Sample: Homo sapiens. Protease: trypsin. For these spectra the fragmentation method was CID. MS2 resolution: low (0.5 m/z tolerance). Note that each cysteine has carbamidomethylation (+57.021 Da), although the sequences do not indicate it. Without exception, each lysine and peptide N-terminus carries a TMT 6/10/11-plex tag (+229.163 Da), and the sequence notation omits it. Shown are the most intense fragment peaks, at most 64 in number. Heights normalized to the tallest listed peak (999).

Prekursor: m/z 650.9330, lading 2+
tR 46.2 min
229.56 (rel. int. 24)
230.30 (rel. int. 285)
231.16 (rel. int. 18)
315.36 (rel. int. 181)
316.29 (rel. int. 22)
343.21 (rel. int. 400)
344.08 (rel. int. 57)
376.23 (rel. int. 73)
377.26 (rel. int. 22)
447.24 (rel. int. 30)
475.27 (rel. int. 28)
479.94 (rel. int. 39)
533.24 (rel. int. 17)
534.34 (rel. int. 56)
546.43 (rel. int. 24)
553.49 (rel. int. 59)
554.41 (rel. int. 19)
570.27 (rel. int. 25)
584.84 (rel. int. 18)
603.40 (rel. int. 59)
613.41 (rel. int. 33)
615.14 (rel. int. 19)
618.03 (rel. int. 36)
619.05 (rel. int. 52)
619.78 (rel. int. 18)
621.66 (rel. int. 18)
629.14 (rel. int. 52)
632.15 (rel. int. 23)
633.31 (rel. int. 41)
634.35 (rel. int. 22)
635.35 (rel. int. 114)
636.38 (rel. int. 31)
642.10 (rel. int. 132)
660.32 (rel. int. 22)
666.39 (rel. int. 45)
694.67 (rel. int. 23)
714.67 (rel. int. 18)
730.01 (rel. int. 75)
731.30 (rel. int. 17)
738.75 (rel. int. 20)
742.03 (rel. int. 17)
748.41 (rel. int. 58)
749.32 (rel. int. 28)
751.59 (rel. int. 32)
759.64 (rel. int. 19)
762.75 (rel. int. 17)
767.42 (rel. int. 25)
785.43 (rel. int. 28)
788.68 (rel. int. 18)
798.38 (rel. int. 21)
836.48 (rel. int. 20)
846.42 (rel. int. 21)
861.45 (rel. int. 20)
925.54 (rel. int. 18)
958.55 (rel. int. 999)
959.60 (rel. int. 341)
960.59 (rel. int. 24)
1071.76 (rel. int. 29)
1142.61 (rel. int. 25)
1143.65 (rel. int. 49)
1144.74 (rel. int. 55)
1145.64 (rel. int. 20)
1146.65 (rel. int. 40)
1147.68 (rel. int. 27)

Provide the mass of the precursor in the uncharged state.
1299.851 Da [(m/z − 1.00728) × 2].

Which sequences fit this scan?
IPIITSAK [near certain]

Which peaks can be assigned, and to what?
315.36: a1, 343.21: b1, 376.23: y1, 377.26: y1 13C, 447.24: y2, 479.94: y7++, 534.34: y3, 553.49: b3, 554.41: b3 13C, 635.35: y4, 636.38: y4 13C, 642.10: parent-H2O++, 666.39: b4, 748.41: y5, 749.32: y5 13C, 767.42: b5, 836.48: b6-H2O, 925.54: b7, 958.55: y7, 959.60: y7 13C

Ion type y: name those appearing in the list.
y1, y2, y3, y4, y5 and y7.

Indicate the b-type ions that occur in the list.
b1, b3, b4, b5 and b7.